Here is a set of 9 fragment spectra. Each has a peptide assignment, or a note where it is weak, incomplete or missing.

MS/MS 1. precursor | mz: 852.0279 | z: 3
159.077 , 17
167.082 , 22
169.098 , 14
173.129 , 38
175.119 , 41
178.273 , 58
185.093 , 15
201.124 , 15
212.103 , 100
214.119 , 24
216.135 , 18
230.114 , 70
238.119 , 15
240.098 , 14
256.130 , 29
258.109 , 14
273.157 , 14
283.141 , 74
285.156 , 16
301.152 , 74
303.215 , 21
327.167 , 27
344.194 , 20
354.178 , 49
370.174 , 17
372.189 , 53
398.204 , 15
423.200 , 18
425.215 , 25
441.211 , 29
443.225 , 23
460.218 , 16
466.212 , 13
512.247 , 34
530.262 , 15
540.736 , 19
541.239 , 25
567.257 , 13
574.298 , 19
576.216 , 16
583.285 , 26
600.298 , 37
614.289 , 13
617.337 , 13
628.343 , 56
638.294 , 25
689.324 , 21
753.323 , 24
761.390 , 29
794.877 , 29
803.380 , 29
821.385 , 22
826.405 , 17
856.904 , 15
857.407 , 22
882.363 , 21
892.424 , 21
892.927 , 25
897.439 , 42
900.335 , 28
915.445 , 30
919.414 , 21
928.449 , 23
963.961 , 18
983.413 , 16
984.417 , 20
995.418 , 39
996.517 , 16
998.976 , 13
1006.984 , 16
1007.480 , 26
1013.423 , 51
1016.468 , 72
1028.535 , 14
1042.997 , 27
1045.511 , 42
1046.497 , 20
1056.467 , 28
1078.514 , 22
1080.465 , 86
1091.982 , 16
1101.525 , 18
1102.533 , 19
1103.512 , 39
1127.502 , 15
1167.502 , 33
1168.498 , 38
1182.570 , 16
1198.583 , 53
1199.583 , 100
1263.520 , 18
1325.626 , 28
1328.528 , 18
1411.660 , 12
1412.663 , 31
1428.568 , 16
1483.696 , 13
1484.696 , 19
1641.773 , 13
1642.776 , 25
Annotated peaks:
| m/z | ion |
|---|---|
| 175.119 | y(1) +R |
| 466.212 | y(4) +M[Oxidation]GS |
| 567.257 | y(5) +T |
| 638.294 | y(6) +A |
| 753.323 | y(7) +D |
| 882.363 | y(8) +E |
| 983.413 | y(9) +T |
| 1080.465 | y(10) +P |
| 540.736 | y(10)²⁺ |
| 1167.502 | y(11) +S |
| 1428.568 | y(13) +TC[Carbamidomethyl] |
| 201.124 | b(2) +SL |
| 900.335 | b(8) |
| 1013.423 | b(9) +L |
| 574.298 | y(6)-CH4SO |
| 689.324 | y(7)-CH4SO |
| 919.414 | y(9)-CH4SO |
| 1016.468 | y(10)-CH4SO |
| 1103.512 | y(11)-CH4SO |
| 1263.520 | y(12)-CH4SO |
| 600.298 | b(6)-H3PO4 |
| 915.445 | b(9)-H3PO4 |
| 995.418 | b(9)-H2O |
| 1028.535 | b(10)-H3PO4 |
| 173.129 | a(2) |
| 541.239 | y(10)²⁺ M+1 |
| 1168.498 | y(11) M+1 |
Candidate sequences:
* SLSKS[Phospho]DSDLLTC[Carbamidomethyl]SPTEDATM[Oxidation]GSR (45%)
* SLS[Phospho]KSDSDLLTC[Carbamidomethyl]SPTEDATM[Oxidation]GSR (35%)
* SLSKSDS[Phospho]DLLTC[Carbamidomethyl]SPTEDATM[Oxidation]GSR (15%)
The peaks do not settle the modification site.

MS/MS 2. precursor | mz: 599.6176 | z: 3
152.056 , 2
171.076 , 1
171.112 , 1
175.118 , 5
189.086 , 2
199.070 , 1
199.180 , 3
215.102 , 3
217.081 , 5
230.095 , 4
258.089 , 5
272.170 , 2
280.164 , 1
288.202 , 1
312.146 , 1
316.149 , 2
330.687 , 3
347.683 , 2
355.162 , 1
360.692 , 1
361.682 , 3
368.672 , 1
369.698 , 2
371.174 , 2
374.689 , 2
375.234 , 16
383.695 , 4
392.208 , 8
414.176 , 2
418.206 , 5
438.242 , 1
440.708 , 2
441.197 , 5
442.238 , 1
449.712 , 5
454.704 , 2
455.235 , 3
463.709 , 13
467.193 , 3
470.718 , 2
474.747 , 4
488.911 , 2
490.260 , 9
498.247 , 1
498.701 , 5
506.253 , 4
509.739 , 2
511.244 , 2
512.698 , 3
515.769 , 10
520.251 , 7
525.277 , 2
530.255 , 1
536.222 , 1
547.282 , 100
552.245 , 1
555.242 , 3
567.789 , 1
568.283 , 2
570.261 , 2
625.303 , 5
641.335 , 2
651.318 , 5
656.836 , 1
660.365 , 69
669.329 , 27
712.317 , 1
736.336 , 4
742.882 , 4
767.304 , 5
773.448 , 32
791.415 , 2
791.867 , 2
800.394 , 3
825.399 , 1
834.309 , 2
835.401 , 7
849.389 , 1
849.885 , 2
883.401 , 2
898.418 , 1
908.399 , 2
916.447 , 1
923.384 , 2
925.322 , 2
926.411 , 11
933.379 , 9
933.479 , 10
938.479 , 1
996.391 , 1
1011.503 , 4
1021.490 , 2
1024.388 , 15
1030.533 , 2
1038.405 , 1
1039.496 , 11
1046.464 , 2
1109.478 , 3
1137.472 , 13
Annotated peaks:
| m/z | ion |
|---|---|
| 175.118 | y(1) +R |
| 288.202 | y(2) +I |
| 375.234 | y(3) +S |
| 490.260 | y(4) +D |
| 547.282 | y(5) +G |
| 660.365 | y(6) +I |
| 330.687 | y(6)²⁺ |
| 773.448 | y(7) +L |
| 933.479 | y(8) +C[Carbamidomethyl] |
| 1030.533 | y(9) +P |
| 515.769 | y(9)²⁺ |
| 791.867 | y(14)²⁺ |
| 849.389 | y(15)²⁺ +D |
| 215.102 | b(2) +VD |
| 442.238 | b(4) +AR |
| 767.304 | b(7) +GS[Phospho]T |
| 1024.388 | b(9) +PC[Carbamidomethyl] |
| 512.698 | b(9)²⁺ |
| 1137.472 | b(10) +L |
| 530.255 | y(5)-NH3 |
| 916.447 | y(8)-NH3 |
| 742.882 | y(14)-H3PO4²⁺ |
| 800.394 | y(15)-H3PO4²⁺ |
| 568.283 | b(6)-H3PO4 |
| 669.329 | b(7)-H3PO4 |
| 383.695 | b(8)-H3PO4²⁺ |
| 926.411 | b(9)-H3PO4 |
| 463.709 | b(9)-H3PO4²⁺ |
| 1039.496 | b(10)-H3PO4 |
| 520.251 | b(10)-H3PO4²⁺ |
| 996.391 | a(9) |
| 1109.478 | a(10) |
| 171.112 | int. IG |
| 230.095 | int. PC[Carbamidomethyl]-CO |
| 258.089 | int. PC[Carbamidomethyl] |
| 316.149 | int. DSI |
| 371.174 | int. PC[Carbamidomethyl]L |
| 849.885 | y(15)²⁺ M+1 |
Candidate sequences:
* VDARGS[Phospho]TPC[Carbamidomethyl]LIGDSIR (65%)
* VDARGST[Phospho]PC[Carbamidomethyl]LIGDSIR (30%)
The peaks do not settle the modification site.

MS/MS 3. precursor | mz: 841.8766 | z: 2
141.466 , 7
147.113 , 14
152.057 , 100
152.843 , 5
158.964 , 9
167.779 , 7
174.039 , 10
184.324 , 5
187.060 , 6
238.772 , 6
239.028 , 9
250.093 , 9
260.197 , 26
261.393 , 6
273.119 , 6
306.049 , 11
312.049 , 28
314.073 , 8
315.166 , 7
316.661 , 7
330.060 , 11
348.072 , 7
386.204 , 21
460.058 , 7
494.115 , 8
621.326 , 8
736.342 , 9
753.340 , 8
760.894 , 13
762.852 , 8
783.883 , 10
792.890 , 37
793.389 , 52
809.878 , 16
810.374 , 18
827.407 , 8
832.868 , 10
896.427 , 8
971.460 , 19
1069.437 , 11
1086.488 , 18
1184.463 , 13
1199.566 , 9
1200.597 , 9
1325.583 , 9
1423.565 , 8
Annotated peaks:
| m/z | ion |
|---|---|
| 147.113 | y(1) +K |
| 260.197 | y(2) +L |
| 621.326 | y(5) +VM[Oxidation]D |
| 1069.437 | y(9) |
| 1184.463 | y(10) +D |
| 315.166 | b(3) +ISN |
| 386.204 | b(4) +A |
| 1423.565 | b(13) |
| 827.407 | y(7)-H3PO4 |
| 971.460 | y(9)-H3PO4 |
| 1086.488 | y(10)-H3PO4 |
| 1199.566 | y(11)-H3PO4 |
| 736.342 | y(14)-H3PO4²⁺ |
| 1325.583 | b(13)-H3PO4 |
| 792.890 | prec-H3PO4²⁺ |
| 809.878 | prec-CH4SO²⁺ |
| 832.868 | prec-H2O²⁺ |
| 273.119 | int. SNA |
| 793.389 | prec-H3PO4²⁺ M+1 |
| 810.374 | prec-CH4SO²⁺ M+1 |
Candidate sequences:
* ISNALDGSHS[Phospho]VM[Oxidation]DLK (80%)
* ISNALDGS[Phospho]HSVM[Oxidation]DLK (20%)
The peaks do not settle the modification site.

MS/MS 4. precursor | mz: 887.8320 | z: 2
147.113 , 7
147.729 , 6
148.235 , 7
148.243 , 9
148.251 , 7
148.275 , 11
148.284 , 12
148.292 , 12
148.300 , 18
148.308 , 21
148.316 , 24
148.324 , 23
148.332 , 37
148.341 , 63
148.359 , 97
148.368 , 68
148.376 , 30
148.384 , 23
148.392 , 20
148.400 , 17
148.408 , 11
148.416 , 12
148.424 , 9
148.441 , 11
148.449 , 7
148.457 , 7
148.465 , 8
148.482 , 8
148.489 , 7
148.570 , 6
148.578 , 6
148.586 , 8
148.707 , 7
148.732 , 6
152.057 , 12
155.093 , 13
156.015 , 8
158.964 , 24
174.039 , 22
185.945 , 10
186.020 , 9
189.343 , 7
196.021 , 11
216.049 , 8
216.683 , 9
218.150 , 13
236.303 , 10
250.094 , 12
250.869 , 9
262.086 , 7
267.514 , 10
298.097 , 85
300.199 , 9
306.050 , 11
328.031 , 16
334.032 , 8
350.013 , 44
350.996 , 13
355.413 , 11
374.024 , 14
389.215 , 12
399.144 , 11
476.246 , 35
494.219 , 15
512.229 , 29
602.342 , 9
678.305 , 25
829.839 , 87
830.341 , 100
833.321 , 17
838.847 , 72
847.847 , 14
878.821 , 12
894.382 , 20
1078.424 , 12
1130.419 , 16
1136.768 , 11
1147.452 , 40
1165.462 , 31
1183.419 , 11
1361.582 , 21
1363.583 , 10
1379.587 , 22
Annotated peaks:
| m/z | ion |
|---|---|
| 147.113 | y(1) +K |
| 218.150 | y(2) +A |
| 389.215 | y(4) +GN |
| 476.246 | y(5) +S |
| 678.305 | y(7) +SD |
| 894.382 | y(9) +TD |
| 298.097 | b(2) +HC[Carbamidomethyl] |
| 399.144 | b(3) +T |
| 512.229 | b(4) +I |
| 1078.424 | y(11)-H2O |
| 1165.462 | y(12)-H3PO4 |
| 1379.587 | y(14)-H3PO4 |
| 494.219 | b(4)-H2O |
| 838.847 | prec-H3PO4²⁺ |
| 878.821 | prec-H2O²⁺ |
Candidate sequences:
* HC[Carbamidomethyl]TIS[Phospho]SDTDSDSGNAK (50%)
* HC[Carbamidomethyl]TISS[Phospho]DTDSDSGNAK (45%)
The peaks do not settle the modification site.

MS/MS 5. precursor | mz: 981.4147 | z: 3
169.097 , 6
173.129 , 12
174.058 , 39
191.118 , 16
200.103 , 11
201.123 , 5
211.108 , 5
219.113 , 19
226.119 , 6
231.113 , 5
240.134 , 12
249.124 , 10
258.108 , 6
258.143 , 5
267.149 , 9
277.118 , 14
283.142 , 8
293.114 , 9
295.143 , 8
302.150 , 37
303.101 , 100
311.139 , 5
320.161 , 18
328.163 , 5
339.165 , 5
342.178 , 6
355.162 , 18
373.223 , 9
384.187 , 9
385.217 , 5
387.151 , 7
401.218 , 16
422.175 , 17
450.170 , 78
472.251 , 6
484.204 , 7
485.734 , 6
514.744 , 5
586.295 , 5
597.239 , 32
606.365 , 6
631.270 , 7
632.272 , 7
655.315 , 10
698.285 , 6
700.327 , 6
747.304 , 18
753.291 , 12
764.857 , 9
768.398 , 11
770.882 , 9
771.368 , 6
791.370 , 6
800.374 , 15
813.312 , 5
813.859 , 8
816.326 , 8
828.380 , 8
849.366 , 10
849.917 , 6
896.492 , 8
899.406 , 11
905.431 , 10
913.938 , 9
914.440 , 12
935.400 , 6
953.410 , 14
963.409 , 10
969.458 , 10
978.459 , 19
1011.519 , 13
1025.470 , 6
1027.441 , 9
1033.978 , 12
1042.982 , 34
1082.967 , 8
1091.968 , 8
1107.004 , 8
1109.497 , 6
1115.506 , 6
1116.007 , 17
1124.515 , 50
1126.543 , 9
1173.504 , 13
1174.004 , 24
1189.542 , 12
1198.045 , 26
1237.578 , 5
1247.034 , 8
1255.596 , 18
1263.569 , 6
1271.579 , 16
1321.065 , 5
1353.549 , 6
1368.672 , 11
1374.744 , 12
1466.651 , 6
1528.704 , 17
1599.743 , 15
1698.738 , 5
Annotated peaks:
| m/z | ion |
|---|---|
| 385.217 | y(3) +HTK |
| 472.251 | y(4) +S |
| 586.295 | y(5) +N |
| 753.291 | y(6) +S[Phospho] |
| 1109.497 | y(9) +DKI |
| 1466.651 | y(12) +IED |
| 849.366 | y(14)²⁺ +AC[Carbamidomethyl] |
| 1027.441 | y(17)²⁺ +EQV |
| 1091.968 | y(18)²⁺ +E |
| 1173.504 | y(19)²⁺ +Y |
| 1247.034 | y(20)²⁺ +F |
| 174.058 | b(1) +[Acetyl]-M |
| 303.101 | b(2) +E |
| 450.170 | b(3) +F |
| 597.239 | b(4) +F |
| 655.315 | y(6)-H3PO4 |
| 328.163 | y(6)-H3PO4²⁺ |
| 768.398 | y(7)-H3PO4 |
| 896.492 | y(8)-H3PO4 |
| 1011.519 | y(9)-H3PO4 |
| 1126.543 | y(10)-H3PO4 |
| 1255.596 | y(11)-H3PO4 |
| 1368.672 | y(12)-H3PO4 |
| 1528.704 | y(13)-H3PO4 |
| 764.857 | y(13)-H3PO4²⁺ |
| 1599.743 | y(14)-H3PO4 |
| 800.374 | y(14)-H3PO4²⁺ |
| 849.917 | y(15)-H3PO4²⁺ |
| 913.938 | y(16)-H3PO4²⁺ |
| 978.459 | y(17)-H3PO4²⁺ |
| 1042.982 | y(18)-H3PO4²⁺ |
| 1082.967 | y(18)-H2O²⁺ |
| 1124.515 | y(19)-H3PO4²⁺ |
| 1198.045 | y(20)-H3PO4²⁺ |
| 1271.579 | y(21)-H3PO4²⁺ |
| 422.175 | a(3) |
| 249.124 | int. EF-CO |
| 258.108 | int. EQ |
| 267.149 | int. FF-CO |
| 277.118 | int. EF |
| 283.142 | int. FY-CO |
| 293.114 | int. YE |
| 295.143 | int. FF |
| 311.139 | int. FY |
| 387.151 | int. EEQ |
| 914.440 | y(16)-H3PO4²⁺ M+1 |
| 1174.004 | y(19)²⁺ M+1 |
Candidate sequences:
* [Acetyl]-MEFFYEEQVAC[Carbamidomethyl]IEDDKIS[Phospho]NSHTK (98%)
Bonds covered: 13 of 22; Residues the ladder does not order: E7-V9, A10-C11, I12-D14, D15-I17, H21-K23

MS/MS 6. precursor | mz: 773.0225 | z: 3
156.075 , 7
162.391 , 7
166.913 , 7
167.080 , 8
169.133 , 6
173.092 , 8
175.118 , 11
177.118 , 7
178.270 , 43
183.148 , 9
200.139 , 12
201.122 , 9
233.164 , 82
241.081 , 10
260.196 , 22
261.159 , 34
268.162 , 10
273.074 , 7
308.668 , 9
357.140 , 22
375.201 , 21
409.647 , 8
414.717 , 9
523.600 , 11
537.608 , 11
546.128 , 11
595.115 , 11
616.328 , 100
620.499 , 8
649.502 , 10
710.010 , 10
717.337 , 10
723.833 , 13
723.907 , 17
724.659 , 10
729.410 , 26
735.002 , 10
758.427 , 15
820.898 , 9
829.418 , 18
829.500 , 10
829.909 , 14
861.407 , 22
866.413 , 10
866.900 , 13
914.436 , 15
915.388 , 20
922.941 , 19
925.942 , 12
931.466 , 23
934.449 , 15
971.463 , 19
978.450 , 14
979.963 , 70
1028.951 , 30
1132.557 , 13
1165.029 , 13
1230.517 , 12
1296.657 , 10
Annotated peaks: no assignments
Candidate sequences: no confident match

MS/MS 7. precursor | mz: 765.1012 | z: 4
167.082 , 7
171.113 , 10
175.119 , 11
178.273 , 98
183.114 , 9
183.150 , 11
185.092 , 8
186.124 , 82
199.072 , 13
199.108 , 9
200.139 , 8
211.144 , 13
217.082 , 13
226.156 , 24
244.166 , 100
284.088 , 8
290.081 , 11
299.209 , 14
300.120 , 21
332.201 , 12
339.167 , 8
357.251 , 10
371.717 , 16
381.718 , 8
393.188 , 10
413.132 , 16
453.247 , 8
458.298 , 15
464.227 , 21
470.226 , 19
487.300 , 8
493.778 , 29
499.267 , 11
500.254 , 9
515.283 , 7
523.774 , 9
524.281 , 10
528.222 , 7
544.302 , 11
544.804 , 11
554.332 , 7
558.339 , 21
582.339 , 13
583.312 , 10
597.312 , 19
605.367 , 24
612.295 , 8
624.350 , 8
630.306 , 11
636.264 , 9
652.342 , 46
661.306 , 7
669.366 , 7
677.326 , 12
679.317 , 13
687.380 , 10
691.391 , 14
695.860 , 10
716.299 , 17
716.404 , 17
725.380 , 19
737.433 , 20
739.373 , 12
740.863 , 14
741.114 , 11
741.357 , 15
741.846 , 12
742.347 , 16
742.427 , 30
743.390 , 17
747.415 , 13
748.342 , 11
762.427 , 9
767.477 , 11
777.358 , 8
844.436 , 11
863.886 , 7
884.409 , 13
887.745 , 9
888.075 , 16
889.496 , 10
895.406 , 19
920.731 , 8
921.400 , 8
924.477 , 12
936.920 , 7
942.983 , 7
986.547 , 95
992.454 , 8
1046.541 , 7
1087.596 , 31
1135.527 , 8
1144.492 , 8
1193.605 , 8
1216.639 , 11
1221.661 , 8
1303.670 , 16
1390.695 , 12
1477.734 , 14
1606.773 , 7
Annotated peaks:
| m/z | ion |
|---|---|
| 244.166 | y(2) +PK |
| 357.251 | y(3) +L |
| 458.298 | y(4) +T |
| 605.367 | y(5) +F |
| 742.427 | y(6) +H |
| 371.717 | y(6)²⁺ |
| 889.496 | y(7) +F |
| 986.547 | y(8) +P |
| 493.778 | y(8)²⁺ |
| 1087.596 | y(9) +T |
| 544.302 | y(9)²⁺ |
| 1216.639 | y(10) +E |
| 1303.670 | y(11) +S |
| 652.342 | y(11)²⁺ |
| 1390.695 | y(12) +S |
| 695.860 | y(12)²⁺ |
| 1477.734 | y(13) +S |
| 739.373 | y(13)²⁺ |
| 1606.773 | y(14) +E |
| 171.113 | b(2) +LG |
| 299.209 | b(3) +K |
| 554.332 | b(6) +PSA |
| 691.391 | b(7) +H |
| 762.427 | b(8) +A |
| 381.718 | b(8)²⁺ |
| 226.156 | y(2)-H2O |
| 992.454 | y(17)-NH3²⁺ |
| 1046.541 | b(11)-H3PO4 |
| 523.774 | b(11)-H3PO4²⁺ |
| 1193.605 | b(12)-H3PO4 |
| 597.312 | b(12)-H3PO4²⁺ |
| 677.326 | b(13)-H3PO4²⁺ |
| 741.846 | b(14)-H3PO4²⁺ |
| 936.920 | b(18)-H3PO4²⁺ |
| 167.082 | int. PS-H2O |
| 183.150 | int. LP-CO |
| 185.092 | int. PS |
| 186.124 | int. GK |
| 199.072 | int. ES-H2O |
| 199.108 | int. TP |
| 211.144 | int. LP |
| 217.082 | int. ES |
| 290.081 | int. C[Carbamidomethyl]E |
| 393.188 | int. PSAH |
| 464.227 | int. PSAHA |
| 499.267 | int. HFTL |
| 630.306 | int. PFHFT |
| 743.390 | int. PFHFTL |
| 524.281 | b(11)-H3PO4²⁺ M+1 |
| 544.804 | y(9)²⁺ M+1 |
| 742.347 | b(14)-H3PO4²⁺ M+1 |
Candidate sequences:
* LGKPSAHAS[Phospho]QSFC[Carbamidomethyl]ESSSETPFHFTLPK (55%)
* LGKPSAHASQS[Phospho]FC[Carbamidomethyl]ESSSETPFHFTLPK (45%)
The peaks do not settle the modification site.

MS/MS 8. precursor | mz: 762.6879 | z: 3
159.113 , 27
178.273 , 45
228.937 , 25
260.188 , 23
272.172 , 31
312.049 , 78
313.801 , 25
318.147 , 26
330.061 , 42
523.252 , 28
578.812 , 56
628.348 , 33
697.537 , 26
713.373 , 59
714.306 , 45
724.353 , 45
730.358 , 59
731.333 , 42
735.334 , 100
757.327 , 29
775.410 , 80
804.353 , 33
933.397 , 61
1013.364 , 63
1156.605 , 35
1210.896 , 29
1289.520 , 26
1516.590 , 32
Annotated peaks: no assignments
Candidate sequences: unknown

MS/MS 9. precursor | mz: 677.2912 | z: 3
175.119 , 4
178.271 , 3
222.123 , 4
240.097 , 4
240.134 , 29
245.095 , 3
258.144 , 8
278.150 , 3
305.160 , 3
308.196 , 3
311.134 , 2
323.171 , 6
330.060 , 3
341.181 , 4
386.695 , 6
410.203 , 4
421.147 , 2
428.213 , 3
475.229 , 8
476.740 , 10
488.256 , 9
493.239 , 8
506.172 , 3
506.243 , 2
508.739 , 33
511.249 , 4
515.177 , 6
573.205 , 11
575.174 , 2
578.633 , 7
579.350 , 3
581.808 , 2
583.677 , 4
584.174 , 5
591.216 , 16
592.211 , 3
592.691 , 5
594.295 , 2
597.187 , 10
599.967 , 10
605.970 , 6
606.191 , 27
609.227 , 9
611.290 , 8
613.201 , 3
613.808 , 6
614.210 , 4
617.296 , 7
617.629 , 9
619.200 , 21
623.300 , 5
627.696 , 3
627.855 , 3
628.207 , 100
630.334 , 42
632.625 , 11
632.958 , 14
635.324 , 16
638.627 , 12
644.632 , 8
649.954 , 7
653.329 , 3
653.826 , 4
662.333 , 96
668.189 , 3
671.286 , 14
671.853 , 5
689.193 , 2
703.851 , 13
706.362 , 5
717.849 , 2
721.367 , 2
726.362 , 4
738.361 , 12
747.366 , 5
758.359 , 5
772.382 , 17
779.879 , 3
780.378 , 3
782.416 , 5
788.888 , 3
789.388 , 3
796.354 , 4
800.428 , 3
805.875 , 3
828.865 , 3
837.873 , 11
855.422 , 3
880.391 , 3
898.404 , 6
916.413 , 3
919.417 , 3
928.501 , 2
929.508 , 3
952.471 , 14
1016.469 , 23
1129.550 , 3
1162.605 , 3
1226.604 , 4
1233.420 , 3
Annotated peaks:
| m/z | ion |
|---|---|
| 175.119 | y(1) +R |
| 488.256 | y(4) +NAQ |
| 635.324 | y(5) +F |
| 772.382 | y(6) +H |
| 386.695 | y(6)²⁺ |
| 919.417 | y(7) +M[Oxidation] |
| 1016.469 | y(8) +P |
| 508.739 | y(8)²⁺ |
| 1129.550 | y(9) +L |
| 1226.604 | y(10) +P |
| 613.808 | y(10)²⁺ |
| 662.333 | y(11)²⁺ +P |
| 796.354 | y(13)²⁺ +ST[Phospho] |
| 258.144 | b(2) +EK |
| 855.422 | y(7)-CH4SO |
| 952.471 | y(8)-CH4SO |
| 476.740 | y(8)-CH4SO²⁺ |
| 1162.605 | y(10)-CH4SO |
| 581.808 | y(10)-CH4SO²⁺ |
| 630.334 | y(11)-CH4SO²⁺ |
| 653.826 | y(11)-NH3²⁺ |
| 703.851 | y(12)-H3PO4²⁺ |
| 747.366 | y(13)-H3PO4²⁺ |
| 837.873 | y(14)-H3PO4²⁺ |
| 240.134 | b(2)-H2O |
| 341.181 | b(3)-H3PO4 |
| 421.147 | b(3)-H2O |
| 428.213 | b(4)-H3PO4 |
| 609.227 | b(5)-H3PO4 |
| 689.193 | b(5)-H2O |
| 916.413 | b(8)-H3PO4 |
| 644.632 | prec-H3PO4³⁺ |
| 671.286 | prec-H2O³⁺ |
| 308.196 | int. PPL |
Candidate sequences:
* EKT[Phospho]ST[Phospho]PPLPM[Oxidation]HFNAQR (95%)
Bonds covered: 11 of 15; Residues the ladder does not order: E1-K2, S4-T5, N13-Q15

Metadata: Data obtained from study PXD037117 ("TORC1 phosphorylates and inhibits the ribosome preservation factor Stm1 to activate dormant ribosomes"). The study covers Saccharomyces cerevisiae and Homo sapiens. The study asks how TORC1 controls dormant ribosomes held by the preservation factor Stm1 under rapamycin or nitrogen starvation, and whether TORC1 phosphorylates Stm1 on re-feeding; the mammalian ortholog SERBP1 is also studied. Run on Orbitrap Fusion Lumos.